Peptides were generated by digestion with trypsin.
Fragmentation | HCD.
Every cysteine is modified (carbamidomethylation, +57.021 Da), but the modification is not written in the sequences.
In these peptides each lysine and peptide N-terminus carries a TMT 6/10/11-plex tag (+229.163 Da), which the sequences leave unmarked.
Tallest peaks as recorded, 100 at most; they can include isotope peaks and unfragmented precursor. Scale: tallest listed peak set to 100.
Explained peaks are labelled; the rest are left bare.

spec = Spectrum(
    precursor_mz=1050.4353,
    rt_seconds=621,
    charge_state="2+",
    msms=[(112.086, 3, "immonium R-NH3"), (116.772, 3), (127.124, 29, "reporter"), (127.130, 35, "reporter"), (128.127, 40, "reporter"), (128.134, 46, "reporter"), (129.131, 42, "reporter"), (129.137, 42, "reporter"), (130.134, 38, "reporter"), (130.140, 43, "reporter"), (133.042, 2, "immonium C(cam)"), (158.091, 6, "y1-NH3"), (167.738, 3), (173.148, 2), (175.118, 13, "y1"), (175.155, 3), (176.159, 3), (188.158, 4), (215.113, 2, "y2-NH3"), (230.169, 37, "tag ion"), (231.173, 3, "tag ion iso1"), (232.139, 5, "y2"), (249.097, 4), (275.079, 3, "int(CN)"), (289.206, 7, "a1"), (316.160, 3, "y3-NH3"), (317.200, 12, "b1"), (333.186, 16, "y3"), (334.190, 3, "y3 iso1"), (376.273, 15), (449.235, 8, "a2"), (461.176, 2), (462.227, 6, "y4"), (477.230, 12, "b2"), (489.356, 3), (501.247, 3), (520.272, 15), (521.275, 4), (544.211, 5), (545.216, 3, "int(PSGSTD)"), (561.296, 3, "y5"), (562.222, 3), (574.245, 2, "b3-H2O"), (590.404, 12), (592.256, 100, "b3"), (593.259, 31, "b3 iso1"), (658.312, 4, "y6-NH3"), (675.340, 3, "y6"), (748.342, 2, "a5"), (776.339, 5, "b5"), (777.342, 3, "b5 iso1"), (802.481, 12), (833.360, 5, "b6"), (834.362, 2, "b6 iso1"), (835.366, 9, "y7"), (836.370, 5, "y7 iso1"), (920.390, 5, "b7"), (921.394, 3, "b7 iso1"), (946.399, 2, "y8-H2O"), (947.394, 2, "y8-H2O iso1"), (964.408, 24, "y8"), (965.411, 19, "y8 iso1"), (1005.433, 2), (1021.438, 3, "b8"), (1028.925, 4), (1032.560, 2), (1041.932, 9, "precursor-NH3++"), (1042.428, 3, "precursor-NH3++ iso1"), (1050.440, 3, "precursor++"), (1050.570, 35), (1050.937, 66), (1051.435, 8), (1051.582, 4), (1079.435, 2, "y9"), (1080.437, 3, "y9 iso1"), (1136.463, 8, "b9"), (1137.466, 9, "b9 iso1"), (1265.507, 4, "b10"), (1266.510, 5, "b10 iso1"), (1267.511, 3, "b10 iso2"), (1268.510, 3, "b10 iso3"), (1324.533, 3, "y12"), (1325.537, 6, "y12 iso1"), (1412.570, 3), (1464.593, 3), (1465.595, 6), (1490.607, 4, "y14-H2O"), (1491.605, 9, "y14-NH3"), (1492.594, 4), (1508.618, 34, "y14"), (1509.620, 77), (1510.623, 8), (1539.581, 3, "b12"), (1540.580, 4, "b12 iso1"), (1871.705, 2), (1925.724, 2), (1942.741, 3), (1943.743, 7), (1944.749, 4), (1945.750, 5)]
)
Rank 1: SCDPSGSTDECNVETGR
Probability correct: 0.99
Mods: only the fixed ones
Molecular formula: C77[13C]4H131N24[15N]O36S2
Calculated monoisotopic mass: 2098.8735 Da
Precursor error: -8.3 ppm
Matched intensity: 70%
Bond coverage: 15 of 16
Precursor neutral mass: 2098.856 Da
Order not fixed by the main ion series: P4-S5